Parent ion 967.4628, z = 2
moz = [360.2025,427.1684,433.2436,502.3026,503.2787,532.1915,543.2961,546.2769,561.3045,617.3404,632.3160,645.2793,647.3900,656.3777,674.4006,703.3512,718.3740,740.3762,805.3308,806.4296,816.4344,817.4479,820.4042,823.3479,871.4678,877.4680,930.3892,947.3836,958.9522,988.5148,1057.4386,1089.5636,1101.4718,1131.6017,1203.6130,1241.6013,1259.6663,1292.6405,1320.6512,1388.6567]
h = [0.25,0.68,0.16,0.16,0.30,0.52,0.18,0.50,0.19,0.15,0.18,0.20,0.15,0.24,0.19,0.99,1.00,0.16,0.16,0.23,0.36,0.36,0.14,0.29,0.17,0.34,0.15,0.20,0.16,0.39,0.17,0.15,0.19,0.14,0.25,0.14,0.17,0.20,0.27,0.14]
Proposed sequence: SASSLTM[+15.9949]ESFAFLWAGGR
Match probability: 0.75
Alternative assignments: another sequence or form (0.25)
Measured neutral mass: 1932.911 Da
Ion assignments:
546.2769: y5
877.4680: y8
823.3479: b8
360.2025: y4
806.4296: y7
1057.4386: b10
958.9522: p-NH3++
805.3308: b8-H2O

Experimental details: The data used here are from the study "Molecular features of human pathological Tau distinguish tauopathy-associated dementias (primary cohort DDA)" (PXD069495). Sample organism: Homo sapiens. Sample details: material: cerebral cortex; clinical group: chronic traumatic encephalopathy; extract: sarkosyl-insoluble fraction. Proteins were digested with trypsin. The experiment used timsTOF Pro as its mass spectrometer.